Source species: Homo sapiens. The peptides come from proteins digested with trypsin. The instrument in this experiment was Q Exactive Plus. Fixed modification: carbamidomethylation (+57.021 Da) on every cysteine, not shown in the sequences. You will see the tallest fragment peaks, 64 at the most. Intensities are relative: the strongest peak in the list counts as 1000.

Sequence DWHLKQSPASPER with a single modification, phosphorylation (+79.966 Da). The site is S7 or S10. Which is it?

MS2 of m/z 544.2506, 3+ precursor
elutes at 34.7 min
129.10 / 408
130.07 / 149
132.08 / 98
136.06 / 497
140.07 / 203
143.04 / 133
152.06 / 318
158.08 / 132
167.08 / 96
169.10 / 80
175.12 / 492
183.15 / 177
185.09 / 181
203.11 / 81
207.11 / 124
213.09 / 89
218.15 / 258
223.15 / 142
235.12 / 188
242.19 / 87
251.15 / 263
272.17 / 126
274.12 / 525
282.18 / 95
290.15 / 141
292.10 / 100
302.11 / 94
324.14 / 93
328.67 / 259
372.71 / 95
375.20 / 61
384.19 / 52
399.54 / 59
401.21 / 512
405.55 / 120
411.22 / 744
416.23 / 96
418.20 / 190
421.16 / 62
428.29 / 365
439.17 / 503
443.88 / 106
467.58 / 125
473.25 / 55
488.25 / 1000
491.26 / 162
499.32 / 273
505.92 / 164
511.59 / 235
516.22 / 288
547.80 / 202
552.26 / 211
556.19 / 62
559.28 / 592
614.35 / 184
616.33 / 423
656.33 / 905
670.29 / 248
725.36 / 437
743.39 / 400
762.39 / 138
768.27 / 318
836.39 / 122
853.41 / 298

The peptide is DWHLKQS[Phospho]PASPER, with the modification on S7. ion(s): y6²⁺ at 328.67, y5 at 559.28 and y6 at 656.33 | fits: S7 | does not fit: S10.

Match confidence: high, 99%
Ion assignments: int(SP-H2O) = 167.08, int(PA) = 169.10, y1 = 175.12, int(SP) = 185.09, int(HL-CO) = 223.15, int(LK) = 242.19, int(HL) = 251.15, a2 = 274.12, b2 = 302.11, int(WH) = 324.14, y6²⁺ = 328.67, y3-NH3 = 384.19, y3 = 401.21, b3-H2O = 421.16, b3 = 439.17, y11³⁺ = 443.88, y4 = 488.25, y9-H3PO4²⁺ = 491.26, prec-H3PO4³⁺ = 511.59, y10-H3PO4²⁺ = 547.80, b4 = 552.26, y5 = 559.28, y11-H3PO4²⁺ = 616.33, y6 = 656.33, y7-H3PO4 = 725.36, y8-H3PO4 = 853.41